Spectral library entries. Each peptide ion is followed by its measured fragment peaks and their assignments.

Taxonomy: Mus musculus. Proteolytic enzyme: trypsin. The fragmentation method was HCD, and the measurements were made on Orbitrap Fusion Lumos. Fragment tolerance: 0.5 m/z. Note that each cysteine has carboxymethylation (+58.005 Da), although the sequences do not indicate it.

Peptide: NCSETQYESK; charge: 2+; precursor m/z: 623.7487
189.04 13
213.04 19
230.21 19
231.10 21
234.19 31 y2+
248.05 88 a2+
249.05 22
266.19 15
276.06 53 b2+
312.16 13
345.14 30 b3-H2O+
363.16 34 b3+ or y3+
364.25 18
442.68 17
459.31 83
460.28 12
477.37 22
478.32 29
501.97 12
515.98 14
516.95 21
522.27 18
526.34 34 y4+
527.26 12 y4+ M+1
538.45 22
544.18 14
555.03 15
561.08 17
562.41 13
566.79 17 y9++
570.42 32
571.53 19
574.89 63
575.98 26
591.50 48
592.70 28
596.36 19
602.41 17
605.48 15
606.57 35
607.55 21
612.73 13
614.10 15
615.07 24 prec-H2O++
637.27 12 y5-NH3+
654.32 26 y5+
671.38 17
690.35 27
691.33 22
708.22 16
755.38 64 y6+
756.31 29 y6+ M+1
788.37 56
789.37 18
866.41 22 y7-H2O+ or b7-H2O+
884.44 54 y7+
885.51 23 y7+ M+1
954.40 14 y8-NH3+
971.47 100 y8+
972.43 65 y8+ M+1
1132.49 13 y9+
1133.58 13
1142.42 25
1143.46 13
Match probability: 99%

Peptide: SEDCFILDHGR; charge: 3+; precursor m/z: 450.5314
154.02 18
171.11 26
172.05 6
173.15 7
175.16 13 y1+
181.15 18
183.18 7
184.13 7
185.15 13 y3++
189.14 89 a2+
190.12 8
199.12 7 b2-H2O+
202.14 6
209.18 7
217.17 31 b2+
227.16 6
230.11 9
232.16 14 y2+
233.22 15
249.07 28
277.09 42
281.11 18
283.14 10
299.34 16 y5++
309.14 17
314.12 8 b3-H2O+
332.17 37 b3+
333.18 8
343.22 7
355.83 24 y6++
369.21 78 y3+
370.13 17 y3+ M+1
388.10 8
406.23 8
409.28 7
422.28 6
423.33 7
424.16 26
425.11 8
429.45 26 y7++
432.22 9
433.24 10
434.17 12 b7++
442.54 7
460.28 14
465.46 7
484.25 55 y4+
485.26 14 y4+ M+1
509.95 13 y8++
537.23 7
559.37 29
567.52 22 y9++
568.40 6
580.29 6
597.33 100 y5+
598.29 31 y5+ M+1
599.25 7
672.47 16
673.38 18
710.44 48 y6+
711.42 18 y6+ M+1
787.45 7
857.49 20 y7+
858.45 8 y7+ M+1
Match probability: 99%